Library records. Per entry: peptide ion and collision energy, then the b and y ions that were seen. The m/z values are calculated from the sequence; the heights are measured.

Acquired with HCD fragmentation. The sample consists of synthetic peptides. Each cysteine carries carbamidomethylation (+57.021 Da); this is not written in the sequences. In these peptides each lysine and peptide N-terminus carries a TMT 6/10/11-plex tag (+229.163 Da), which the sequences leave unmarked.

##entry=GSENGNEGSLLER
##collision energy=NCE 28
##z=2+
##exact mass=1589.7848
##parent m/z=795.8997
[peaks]
- 175.119 = 100.0% (y1)
- 287.192 = 13.0% (b1)
- 304.162 = 5.0% (y2)
- 374.224 = 13.0% (b2)
- 417.246 = 10.0% (y3)
- 503.266 = 32.0% (b3)
- 617.309 = 16.0% (b4)
- 674.383 = 38.0% (y6)
- 788.374 = 55.0% (b6)
- 803.426 = 9.0% (y7)
- 917.416 = 34.0% (b7)
- 974.490 = 16.0% (y9)
- 1061.470 = 15.0% (b9)
- 1088.533 = 18.0% (y10)
- 1174.554 = 11.0% (b10)
- 1287.638 = 8.0% (b11)
- 1304.608 = 9.0% (y12)
- 1416.680 = 19.0% (b12)

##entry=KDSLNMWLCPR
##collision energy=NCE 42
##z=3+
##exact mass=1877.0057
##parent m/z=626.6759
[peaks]
- 175.119 = 53.0% (y1)
- 272.172 = 32.0% (y2)
- 294.218 = 11.0% (b1++)
- 351.731 = 70.0% (b2++)
- 395.247 = 25.0% (b3++)
- 432.202 = 11.0% (y3)
- 451.789 = 13.0% (b4++)
- 508.811 = 100.0% (b5++)
- 545.286 = 18.0% (y4)
- 574.331 = 40.0% (b6++)
- 587.428 = 3.0% (b1)
- 667.371 = 9.0% (b7++)
- 702.455 = 5.0% (b2)
- 731.366 = 15.0% (y5)
- 976.449 = 10.0% (y7)
- 1016.614 = 11.0% (b5)
- 1147.655 = 4.0% (b6)
- 1176.565 = 17.0% (y9)
- 1291.592 = 4.0% (y10)

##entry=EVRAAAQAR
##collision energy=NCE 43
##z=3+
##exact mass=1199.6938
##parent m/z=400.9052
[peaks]
- 175.119 = 100.0% (y1)
- 246.156 = 12.0% (y2)
- 307.695 = 27.0% (b3++)
- 343.213 = 9.0% (b4++)
- 359.213 = 71.0% (b1)
- 374.215 = 19.0% (y3)
- 378.732 = 20.0% (b5++)
- 414.250 = 22.0% (b6++)
- 421.751 = 24.0% (y8++)
- 445.252 = 39.0% (y4)
- 458.281 = 32.0% (b2)
- 478.280 = 9.0% (b7++)
- 516.289 = 42.0% (y5)
- 587.326 = 50.0% (y6)

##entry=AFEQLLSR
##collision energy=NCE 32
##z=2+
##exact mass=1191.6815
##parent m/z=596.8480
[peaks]
- 175.119 = 58.0% (y1)
- 262.151 = 9.0% (y2)
- 301.207 = 29.0% (b1)
- 375.235 = 6.0% (y3)
- 448.276 = 18.0% (b2)
- 488.319 = 6.0% (y4)
- 577.318 = 49.0% (b3)
- 616.378 = 44.0% (y5)
- 705.377 = 100.0% (b4)
- 745.420 = 19.0% (y6)
- 818.461 = 100.0% (b5)
- 892.489 = 57.0% (y7)
- 931.545 = 57.0% (b6)
- 1018.577 = 45.0% (b7)

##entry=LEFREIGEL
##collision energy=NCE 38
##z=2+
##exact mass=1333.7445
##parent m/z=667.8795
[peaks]
- 132.102 = 7.0% (y1)
- 318.166 = 2.0% (y3)
- 343.254 = 100.0% (b1)
- 388.237 = 10.0% (b4++)
- 431.250 = 1.0% (y4)
- 452.758 = 9.0% (b5++)
- 472.297 = 20.0% (b2)
- 509.300 = 3.0% (b6++)
- 537.811 = 6.0% (b7++)
- 602.332 = 21.0% (b8++)
- 619.365 = 6.0% (b3)
- 716.394 = 1.0% (y6)
- 863.462 = 13.0% (y7)